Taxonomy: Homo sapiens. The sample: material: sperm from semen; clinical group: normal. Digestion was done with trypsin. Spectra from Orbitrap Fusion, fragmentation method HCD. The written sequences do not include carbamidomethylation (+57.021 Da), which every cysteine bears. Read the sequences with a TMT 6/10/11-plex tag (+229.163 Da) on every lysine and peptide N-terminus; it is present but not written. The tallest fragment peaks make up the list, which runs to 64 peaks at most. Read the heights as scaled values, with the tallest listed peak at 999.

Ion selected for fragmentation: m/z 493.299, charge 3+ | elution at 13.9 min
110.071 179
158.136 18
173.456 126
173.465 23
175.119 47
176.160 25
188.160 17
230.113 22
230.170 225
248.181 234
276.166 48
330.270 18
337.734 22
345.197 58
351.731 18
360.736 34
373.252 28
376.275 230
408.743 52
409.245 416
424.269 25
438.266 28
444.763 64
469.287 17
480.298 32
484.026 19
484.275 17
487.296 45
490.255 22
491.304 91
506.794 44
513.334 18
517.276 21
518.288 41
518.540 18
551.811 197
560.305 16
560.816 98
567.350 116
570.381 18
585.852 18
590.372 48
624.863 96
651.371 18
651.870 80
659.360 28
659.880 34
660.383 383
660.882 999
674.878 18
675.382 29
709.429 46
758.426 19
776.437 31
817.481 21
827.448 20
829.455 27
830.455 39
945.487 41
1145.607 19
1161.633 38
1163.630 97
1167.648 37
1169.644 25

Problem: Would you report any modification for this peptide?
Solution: None to report.

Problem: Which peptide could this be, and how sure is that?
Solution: DKDAVDK
Probability: 0.99
Alternative assignments: none in contention

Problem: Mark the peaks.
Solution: 376.275 is y1, 491.304 is y2, 590.372 is y3, 776.437 is y5, 567.350 is y6++, 345.197 is b1, 351.731 is b2++, 817.481 is b3, 409.245 is b3++, 444.763 is b4++, 551.811 is b6++, 758.426 is y5-H2O, 487.296 is prec-H2O+++, 230.170 is cleaved tag

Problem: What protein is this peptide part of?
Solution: Protein S100-P (S100P, P25815), residues 50 to 56.

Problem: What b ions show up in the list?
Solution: b1, b2, b3, b4 and b6.

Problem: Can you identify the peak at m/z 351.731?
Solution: The annotation at m/z 351.731 is b2++, which stands for the first 2 residues (DK), charge 2+.

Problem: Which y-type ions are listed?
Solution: y1, y2, y3, y5 and y6.